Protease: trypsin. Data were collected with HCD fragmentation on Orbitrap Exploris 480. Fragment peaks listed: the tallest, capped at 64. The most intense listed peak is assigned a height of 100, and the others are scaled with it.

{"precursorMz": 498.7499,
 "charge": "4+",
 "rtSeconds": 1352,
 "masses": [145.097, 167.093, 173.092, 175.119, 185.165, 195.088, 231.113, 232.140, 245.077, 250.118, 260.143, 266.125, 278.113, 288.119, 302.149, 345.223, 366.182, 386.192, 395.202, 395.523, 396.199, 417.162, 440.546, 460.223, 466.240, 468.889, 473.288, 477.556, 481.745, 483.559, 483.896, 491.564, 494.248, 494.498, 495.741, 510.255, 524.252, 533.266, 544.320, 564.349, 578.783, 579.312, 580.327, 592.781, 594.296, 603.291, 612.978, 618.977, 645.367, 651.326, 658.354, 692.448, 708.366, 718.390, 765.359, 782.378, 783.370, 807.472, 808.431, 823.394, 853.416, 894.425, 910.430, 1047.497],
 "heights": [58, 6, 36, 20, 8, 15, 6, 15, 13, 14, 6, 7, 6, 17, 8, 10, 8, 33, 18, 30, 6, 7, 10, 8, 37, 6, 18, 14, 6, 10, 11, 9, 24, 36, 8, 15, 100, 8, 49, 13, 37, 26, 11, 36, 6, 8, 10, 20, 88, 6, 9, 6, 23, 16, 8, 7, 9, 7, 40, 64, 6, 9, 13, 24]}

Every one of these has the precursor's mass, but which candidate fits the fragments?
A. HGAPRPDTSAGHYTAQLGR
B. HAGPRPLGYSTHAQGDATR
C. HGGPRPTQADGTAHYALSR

A, HGAPRPDTSAGHYTAQLGR.

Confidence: almost certain
Peak labels: 167.093 a2, 175.119 y1, 195.088 b2, 232.140 y2, 260.143 b5++, 266.125 b3, 345.223 y3, 366.182 b7++, 395.523 b12+++, 460.223 b9++, 473.288 y4, 483.559 b14+++, 483.896 b14+++ isotope, 494.248 prec-H2O++++, 494.498 prec-NH3++++, 495.741 b10++, 524.252 b11++, 544.320 y5, 592.781 b12++, 618.977 y18+++, 645.367 y6, 808.431 y7, 1047.497 b11
Likely co-fragmented peptide: TADELAYGR/2 at m/z 498.24, with 173.092 b2, 288.119 b3, 395.202 y3, 417.162 b4, 466.240 y4, 708.366 y6, 823.394 y7, 894.425 y8